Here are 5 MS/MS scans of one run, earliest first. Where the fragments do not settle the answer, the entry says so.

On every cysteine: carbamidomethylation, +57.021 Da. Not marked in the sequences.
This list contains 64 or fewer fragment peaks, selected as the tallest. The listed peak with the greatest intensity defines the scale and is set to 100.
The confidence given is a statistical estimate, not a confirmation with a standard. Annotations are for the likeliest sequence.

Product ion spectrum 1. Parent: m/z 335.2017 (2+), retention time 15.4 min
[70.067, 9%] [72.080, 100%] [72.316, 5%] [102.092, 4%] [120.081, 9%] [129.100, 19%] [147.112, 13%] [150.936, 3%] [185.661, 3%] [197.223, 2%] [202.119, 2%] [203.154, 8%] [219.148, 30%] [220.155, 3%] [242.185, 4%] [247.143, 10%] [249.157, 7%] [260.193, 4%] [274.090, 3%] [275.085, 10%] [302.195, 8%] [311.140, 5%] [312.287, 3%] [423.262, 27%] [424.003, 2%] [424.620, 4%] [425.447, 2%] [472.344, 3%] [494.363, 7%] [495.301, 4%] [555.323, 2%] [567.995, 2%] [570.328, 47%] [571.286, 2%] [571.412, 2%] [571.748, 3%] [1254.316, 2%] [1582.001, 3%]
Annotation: no assignments
Suggested sequence: not identified

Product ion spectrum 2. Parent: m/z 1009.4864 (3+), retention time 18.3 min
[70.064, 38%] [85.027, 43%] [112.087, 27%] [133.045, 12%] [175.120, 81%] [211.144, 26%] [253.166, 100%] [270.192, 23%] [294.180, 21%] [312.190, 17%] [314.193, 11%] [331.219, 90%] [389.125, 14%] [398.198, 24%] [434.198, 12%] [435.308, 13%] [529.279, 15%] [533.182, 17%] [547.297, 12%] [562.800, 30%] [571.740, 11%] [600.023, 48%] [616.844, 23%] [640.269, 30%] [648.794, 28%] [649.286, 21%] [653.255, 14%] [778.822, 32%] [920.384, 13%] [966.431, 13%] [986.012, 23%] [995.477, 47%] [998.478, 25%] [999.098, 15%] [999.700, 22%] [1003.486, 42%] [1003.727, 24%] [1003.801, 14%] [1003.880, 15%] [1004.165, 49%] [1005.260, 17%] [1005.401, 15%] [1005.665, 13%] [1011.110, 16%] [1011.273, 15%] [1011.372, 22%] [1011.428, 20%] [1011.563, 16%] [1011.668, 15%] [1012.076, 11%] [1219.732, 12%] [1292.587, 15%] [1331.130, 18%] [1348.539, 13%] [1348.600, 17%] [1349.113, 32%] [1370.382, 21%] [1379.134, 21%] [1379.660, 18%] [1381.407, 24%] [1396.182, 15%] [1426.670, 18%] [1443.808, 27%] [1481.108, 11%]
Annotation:
- 175.120: y1 +R
- 331.219: y2 +R
- 547.297: y4 +TD
- 648.794: y10 2+
- 778.822: y12 2+ +ME
- 1379.134: y23 2+
- 270.192: b2 +IR
- 1348.600: b23 2+
- 1426.670: b24 2+ +R
- 314.193: y2-NH3
- 529.279: y4-H2O
- 1005.401: y8-NH3
- 571.740: y9-NH3 2+
- 640.269: y10-NH3 2+
- 253.166: b2-NH3
- 1003.486: parent-H2O 3+
- 1003.801: parent-NH3 3+
- 294.180: internal PIT-H2O
- 312.190: internal PIT
- 389.125: internal CNN
- 70.064: imm(P)
- 112.087: imm(R-NH3)
- 133.045: imm(C(cam))
- 1349.113: b23 2+ isotope
Suggested sequence: IRPITSIGQVQNYMEHHCNNSTDRR (90%)
Modified residues: only the fixed ones
Formula: C124H200N44O41S2
Intensity explained: 46%

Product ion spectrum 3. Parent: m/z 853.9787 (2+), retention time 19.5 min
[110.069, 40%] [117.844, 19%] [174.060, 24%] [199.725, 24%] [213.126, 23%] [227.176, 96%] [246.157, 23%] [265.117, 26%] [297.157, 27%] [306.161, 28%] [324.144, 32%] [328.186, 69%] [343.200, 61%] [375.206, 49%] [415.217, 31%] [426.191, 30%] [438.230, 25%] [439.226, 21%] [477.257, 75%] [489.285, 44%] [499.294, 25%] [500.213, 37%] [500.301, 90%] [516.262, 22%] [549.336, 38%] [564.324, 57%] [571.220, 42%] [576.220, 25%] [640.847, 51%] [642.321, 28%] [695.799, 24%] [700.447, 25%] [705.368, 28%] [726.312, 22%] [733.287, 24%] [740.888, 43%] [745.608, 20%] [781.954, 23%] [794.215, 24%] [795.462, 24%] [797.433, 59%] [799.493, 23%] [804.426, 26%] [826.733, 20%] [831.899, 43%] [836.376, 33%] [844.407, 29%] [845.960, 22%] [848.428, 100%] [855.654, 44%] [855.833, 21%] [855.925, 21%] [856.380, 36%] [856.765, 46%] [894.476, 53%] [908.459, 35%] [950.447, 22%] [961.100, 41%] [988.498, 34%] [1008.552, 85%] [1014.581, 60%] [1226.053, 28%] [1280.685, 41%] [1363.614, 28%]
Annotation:
- 246.157: y2 +AR
- 375.206: y3 +E
- 700.447: y6 +LVL
- 799.493: y7 +V
- 1014.581: y9 +TN
- 1280.685: y11 +HE
- 640.847: y11 2+
- 705.368: y12 2+ +E
- 740.888: y13 2+ +A
- 797.433: y14 2+ +L
- 227.176: b2 +LL
- 564.324: b5 +AEH
- 908.459: b8 +ETN
- 499.294: y9-NH3 2+
- 110.069: imm(H)
Suggested sequence: LLAEHETNVLVLEAR (99%)
Modified residues: none
Formula: C75H127N21O24
Intensity explained: 27%

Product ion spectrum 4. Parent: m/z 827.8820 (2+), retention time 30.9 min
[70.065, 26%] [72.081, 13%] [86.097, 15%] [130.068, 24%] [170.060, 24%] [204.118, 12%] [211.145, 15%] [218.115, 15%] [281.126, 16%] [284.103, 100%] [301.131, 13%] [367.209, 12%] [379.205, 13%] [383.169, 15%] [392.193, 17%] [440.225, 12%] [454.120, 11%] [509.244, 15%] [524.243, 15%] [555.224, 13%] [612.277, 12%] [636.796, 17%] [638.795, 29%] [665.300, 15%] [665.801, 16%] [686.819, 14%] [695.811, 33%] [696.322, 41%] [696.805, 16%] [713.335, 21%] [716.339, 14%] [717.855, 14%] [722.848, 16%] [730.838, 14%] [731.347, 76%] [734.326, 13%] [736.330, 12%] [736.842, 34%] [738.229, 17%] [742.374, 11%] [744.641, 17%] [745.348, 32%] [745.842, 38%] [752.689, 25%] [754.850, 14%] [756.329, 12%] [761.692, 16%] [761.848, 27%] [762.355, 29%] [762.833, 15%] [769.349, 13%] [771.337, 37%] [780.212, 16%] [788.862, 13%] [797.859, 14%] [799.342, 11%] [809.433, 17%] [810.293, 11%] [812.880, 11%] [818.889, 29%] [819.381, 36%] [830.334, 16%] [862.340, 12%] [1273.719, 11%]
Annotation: no assignments
Suggested sequence: unknown

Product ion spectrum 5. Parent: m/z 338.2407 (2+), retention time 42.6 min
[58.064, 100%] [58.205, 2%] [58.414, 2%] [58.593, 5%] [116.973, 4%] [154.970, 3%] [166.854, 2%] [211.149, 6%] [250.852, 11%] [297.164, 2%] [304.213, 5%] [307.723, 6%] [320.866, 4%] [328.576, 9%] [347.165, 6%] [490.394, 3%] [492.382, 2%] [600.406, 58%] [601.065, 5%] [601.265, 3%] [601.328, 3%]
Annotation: no assignments
Suggested sequence: not identified

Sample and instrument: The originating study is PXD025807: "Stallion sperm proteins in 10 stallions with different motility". The sample is from Equus caballus. Conditions of this sample: material: spermatozoa; method: reversed-phase UHPLC, positive ESI, Q-TOF, auto MS/MS, label-free. The peptides come from proteins digested with trypsin. Dissociation method: CID.